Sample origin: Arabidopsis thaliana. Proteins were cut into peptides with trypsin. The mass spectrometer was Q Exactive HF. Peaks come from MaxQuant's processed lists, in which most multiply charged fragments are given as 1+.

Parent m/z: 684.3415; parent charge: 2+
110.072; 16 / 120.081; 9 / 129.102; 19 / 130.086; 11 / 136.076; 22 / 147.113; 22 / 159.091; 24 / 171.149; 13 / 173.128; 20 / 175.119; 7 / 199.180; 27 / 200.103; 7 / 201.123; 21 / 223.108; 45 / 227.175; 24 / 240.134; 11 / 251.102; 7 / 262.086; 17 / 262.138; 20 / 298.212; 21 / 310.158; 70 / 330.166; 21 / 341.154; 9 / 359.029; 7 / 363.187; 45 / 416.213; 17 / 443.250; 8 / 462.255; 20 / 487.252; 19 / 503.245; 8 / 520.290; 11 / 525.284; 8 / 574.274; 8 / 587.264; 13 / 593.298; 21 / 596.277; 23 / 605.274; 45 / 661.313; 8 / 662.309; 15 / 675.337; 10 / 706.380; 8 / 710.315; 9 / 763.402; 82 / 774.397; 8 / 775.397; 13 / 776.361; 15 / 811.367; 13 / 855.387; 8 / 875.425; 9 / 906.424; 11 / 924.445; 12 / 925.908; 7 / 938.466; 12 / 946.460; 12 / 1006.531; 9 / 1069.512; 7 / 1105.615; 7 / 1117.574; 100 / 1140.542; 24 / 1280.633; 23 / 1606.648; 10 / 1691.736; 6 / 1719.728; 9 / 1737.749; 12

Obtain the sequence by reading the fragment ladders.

The precursor has m/z 684.3415 and charge 2+, which gives a neutral mass of 1366.668 Da.

y ladder as read from the C-terminus, with water plus a proton (19.018) as the base:
y1 147.113: +128.095 = K
y2 262.138: +115.025 = D
y3 363.187: +101.049 = T
y4 462.255: +99.068 = V
y5 593.298: +131.043 = M
y6 706.380: +113.082 = L/I
y7 763.402: +57.022 = G
y8 1117.574: +354.172 = K(+226.08)
y9 1280.633: +163.059 = Y
Taking the last y ion from MH+ leaves 87.04 = S

The b ions, taken from the N-terminus, build up from a proton (1.007):
b2 251.102: +250.095 = a gap (could be S + Y, in either order)
b3 605.274: +354.172 = K(+226.08)
b? 906.424: +301.150 = unidentified residues

The peptide assignment is SYK(+226.08)GLMVTDK, for which the calculated mass is 1366.662 Da. Caveat: nothing in these steps tells L from I.

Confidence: 0.90
Peak labels: 147.113 is y1+; 262.138 is y2+; 363.187 is y3+; 462.255 is y4+; 593.298 is y5+; 706.380 is y6+; 763.402 is y7+; 1117.574 is y8+; 1280.633 is y9+; 251.102 is b2+; 605.274 is b3+; 906.424 is b6+; 503.245 is b7++; 129.102 is y1-H2O+; 130.086 is y1-NH3+; 587.264 is b3-H2O+; 223.108 is a2+; 675.337 is precursor-H2O++; 173.128 is VT-CO internal; 201.123 is VT internal; 525.284 is K(+226.08)GL internal; 136.076 is imm. Y